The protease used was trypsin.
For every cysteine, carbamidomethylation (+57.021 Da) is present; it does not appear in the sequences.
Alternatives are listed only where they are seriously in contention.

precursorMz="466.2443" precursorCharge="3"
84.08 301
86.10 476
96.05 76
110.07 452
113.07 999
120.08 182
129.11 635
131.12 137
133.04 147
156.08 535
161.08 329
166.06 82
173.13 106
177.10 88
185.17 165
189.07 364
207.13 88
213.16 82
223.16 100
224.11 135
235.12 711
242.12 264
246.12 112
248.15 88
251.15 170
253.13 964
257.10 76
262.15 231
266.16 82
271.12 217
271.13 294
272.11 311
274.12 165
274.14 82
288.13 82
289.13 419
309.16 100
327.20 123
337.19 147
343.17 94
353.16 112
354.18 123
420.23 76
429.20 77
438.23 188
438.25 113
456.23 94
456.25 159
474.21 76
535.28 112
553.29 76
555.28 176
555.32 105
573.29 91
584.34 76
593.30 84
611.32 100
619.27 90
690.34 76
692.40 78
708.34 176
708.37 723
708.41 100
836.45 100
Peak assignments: 156.08 = y1+ +H | 253.13 = y2+ +P | 354.18 = y3+ +T | 611.32 = y6+ +GSI | 708.37 = y7+ +P | 836.45 = y8+ +K | 555.28 = y10++ +LC | 189.07 = b2+ +GM | 288.13 = b3+ +V | 235.12 = y2-H2O+ | 593.30 = y6-H2O+ | 690.34 = y7-H2O+ | 161.08 = a2+
ID: GMVLCKPGSITPH 0.99
Modifications: only the fixed ones; Monoisotopic mass: 1395.7003 Da; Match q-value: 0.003; Taxon: Helicobacter pylori; Measured neutral mass: 1395.711 Da; Residues the ladder does not order: G1-M2, L4-C5, G8-I10